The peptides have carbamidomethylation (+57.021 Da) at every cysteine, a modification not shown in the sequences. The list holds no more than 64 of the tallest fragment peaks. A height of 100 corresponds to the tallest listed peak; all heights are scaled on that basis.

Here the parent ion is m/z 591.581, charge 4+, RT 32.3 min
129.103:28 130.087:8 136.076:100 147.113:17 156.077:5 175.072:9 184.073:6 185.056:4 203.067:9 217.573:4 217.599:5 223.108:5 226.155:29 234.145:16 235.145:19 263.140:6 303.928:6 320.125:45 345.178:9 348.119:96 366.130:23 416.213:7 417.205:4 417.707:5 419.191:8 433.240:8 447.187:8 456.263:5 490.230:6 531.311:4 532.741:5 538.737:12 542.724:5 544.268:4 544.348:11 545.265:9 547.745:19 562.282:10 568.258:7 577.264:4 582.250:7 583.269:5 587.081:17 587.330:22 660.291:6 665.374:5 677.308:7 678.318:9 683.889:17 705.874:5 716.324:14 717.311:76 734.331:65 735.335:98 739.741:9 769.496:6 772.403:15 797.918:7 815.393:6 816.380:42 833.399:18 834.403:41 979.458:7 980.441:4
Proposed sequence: SGPKPFSAPKPQTSPSPKPATKK (confidence 0.90)
Modified residues: none | Theoretical neutral mass: 2362.3009 Da | Matched intensity: 16% | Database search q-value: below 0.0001 | From protein: Adenylyl cyclase-associated protein 1 (Cap1, P40124) | Residues whose order the peaks leave open: S1-K4, P5-A8, P9-K10, P11-S14, P15-S16, P17-K18, P19-K22
Fragment matches:
129.103 28 y(1)-18
130.087 8 y(1)-17
136.076 100 none
147.113 17 y(1)
156.077 5 none
175.072 9 none
184.073 6 none
185.056 4 none
203.067 9 none
217.573 4 none
217.599 5 none
223.108 5 none
226.155 29 none
234.145 16 none
235.145 19 none
263.140 6 none
303.928 6 none
320.125 45 none
345.178 9 none
348.119 96 none
366.130 23 none
416.213 7 none
417.205 4 none
417.707 5 none
419.191 8 none
433.240 8 none
447.187 8 none
456.263 5 y(13)^3+
490.230 6 none
531.311 4 y(15)^3+
532.741 5 none
538.737 12 none
542.724 5 none
544.268 4 none
544.348 11 y(5)
545.265 9 none
547.745 19 none
562.282 10 none
568.258 7 none
577.264 4 none
582.250 7 none
583.269 5 none
587.081 17 prec-18^4+
587.330 22 prec-17^4+
660.291 6 none
665.374 5 y(19)^3+
677.308 7 none
678.318 9 none
683.889 17 y(13)^2+
705.874 5 b(14)^2+
716.324 14 none
717.311 76 none
734.331 65 none
735.335 98 none
739.741 9 b(22)^3+
769.496 6 y(7)
772.403 15 b(8)
797.918 7 b(16)^2+
815.393 6 none
816.380 42 none
833.399 18 none
834.403 41 none
979.458 7 none
980.441 4 none

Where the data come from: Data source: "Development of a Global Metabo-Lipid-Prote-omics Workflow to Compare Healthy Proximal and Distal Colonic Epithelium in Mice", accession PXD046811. Derived from Mus musculus. Experimental condition: genotype: wild type; health: healthy. The peptides come from proteins digested with trypsin. MS/MS on Q Exactive HF-X, fragmentation by HCD.